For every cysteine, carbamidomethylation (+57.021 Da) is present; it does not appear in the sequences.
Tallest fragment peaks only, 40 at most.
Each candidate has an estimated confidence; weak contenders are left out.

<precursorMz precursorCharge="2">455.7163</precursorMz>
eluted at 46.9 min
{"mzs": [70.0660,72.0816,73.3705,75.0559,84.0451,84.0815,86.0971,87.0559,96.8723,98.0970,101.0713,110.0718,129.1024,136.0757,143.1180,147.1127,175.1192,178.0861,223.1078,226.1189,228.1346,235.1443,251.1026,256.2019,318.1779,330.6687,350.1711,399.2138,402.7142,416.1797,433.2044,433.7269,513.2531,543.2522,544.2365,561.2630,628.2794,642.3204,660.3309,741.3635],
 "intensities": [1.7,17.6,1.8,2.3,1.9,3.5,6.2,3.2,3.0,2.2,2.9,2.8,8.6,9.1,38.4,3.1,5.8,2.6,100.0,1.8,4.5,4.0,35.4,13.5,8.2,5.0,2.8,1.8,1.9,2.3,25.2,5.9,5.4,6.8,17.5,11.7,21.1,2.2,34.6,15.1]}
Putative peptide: SYVQDGNK
Estimated probability: 99%
PTMs: none | Molecular formula: C38H59N11O15 | Precursor mass error: -1.3 ppm | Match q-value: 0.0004 | Precursor neutral mass: 909.418 Da | Order taken from the database: S1-Y2, G6-N7
Annotation: 72.08 imm V; 84.05 imm Q-NH3; 84.08 imm K-NH3; 87.06 imm N; 101.07 imm Q; 129.10 y1-H2O; 136.08 imm Y; 147.11 y1; 223.11 a2; 228.13 internal VQ; 251.10 b2; 318.18 y3; 330.67 y6^2; 350.17 b3; 416.18 y4-NH3; 433.20 y4; 543.25 y5-H2O; 544.24 y5-NH3; 561.26 y5; 642.32 y6-H2O; 660.33 y6

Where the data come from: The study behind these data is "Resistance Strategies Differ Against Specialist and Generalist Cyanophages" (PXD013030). Experimental condition: organism: Synechococcus; treatment: cyanophage infection. The proteins underwent trypsin digestion. Fragmentation by HCD; spectra measured on Q Exactive.